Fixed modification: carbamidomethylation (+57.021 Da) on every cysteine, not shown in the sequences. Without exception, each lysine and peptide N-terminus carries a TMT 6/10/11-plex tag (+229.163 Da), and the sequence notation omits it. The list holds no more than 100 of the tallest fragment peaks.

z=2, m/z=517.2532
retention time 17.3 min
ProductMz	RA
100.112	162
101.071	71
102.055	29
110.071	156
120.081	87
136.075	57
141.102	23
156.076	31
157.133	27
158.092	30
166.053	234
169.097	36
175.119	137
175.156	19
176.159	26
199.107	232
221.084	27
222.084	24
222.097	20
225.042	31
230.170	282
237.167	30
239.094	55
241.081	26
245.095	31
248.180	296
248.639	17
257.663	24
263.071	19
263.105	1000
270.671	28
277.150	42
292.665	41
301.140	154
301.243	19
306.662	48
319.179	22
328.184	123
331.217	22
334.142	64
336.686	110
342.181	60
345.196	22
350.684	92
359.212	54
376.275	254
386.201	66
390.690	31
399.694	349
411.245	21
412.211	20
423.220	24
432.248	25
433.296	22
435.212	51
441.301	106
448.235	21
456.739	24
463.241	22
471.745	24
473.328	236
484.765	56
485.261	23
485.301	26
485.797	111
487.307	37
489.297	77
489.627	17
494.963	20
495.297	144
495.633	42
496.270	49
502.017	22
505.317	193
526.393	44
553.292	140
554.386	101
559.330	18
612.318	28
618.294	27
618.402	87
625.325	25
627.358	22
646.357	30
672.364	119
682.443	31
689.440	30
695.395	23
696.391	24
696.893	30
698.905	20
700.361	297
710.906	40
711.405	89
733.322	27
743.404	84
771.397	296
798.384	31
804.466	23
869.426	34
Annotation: 102.055: imm. E | 110.071: imm. H | 120.081: imm. F | 166.053: y1 | 199.107: y2-CH4SO | 230.170: whole tag | 245.095: y2-H2O | 263.105: y2 | 331.217: a1 | 334.142: y3 | 350.684: b4++ | 359.212: b1 | 386.201: b5++ | 496.270: b2 | 553.292: b3 | 672.364: a4 | 700.361: b4 | 743.404: a5 | 771.397: b5
Match: EHGFAPM[Oxidation]
Confidence: 0.98
Chemical formula: C43[13C]4H69N10[15N]O13S
Calculated monoisotopic mass: 1032.4902 Da
Share of listed intensity explained: 42%
Protein: Ketol-acid reductoisomerase (NADP(+)) (ilvC, A0A6P1ZGI2)
Neutral mass: 1032.492 Da

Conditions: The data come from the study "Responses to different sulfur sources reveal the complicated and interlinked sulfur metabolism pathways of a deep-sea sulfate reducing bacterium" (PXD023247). The sample was prepared from Oceanidesulfovibrio marinus. Experimental condition: run type: fraction series; strain: CS1; material: cells. Digestion protease: trypsin. The peptide ions were fragmented by HCD; the mass spectrometer was Q Exactive Plus.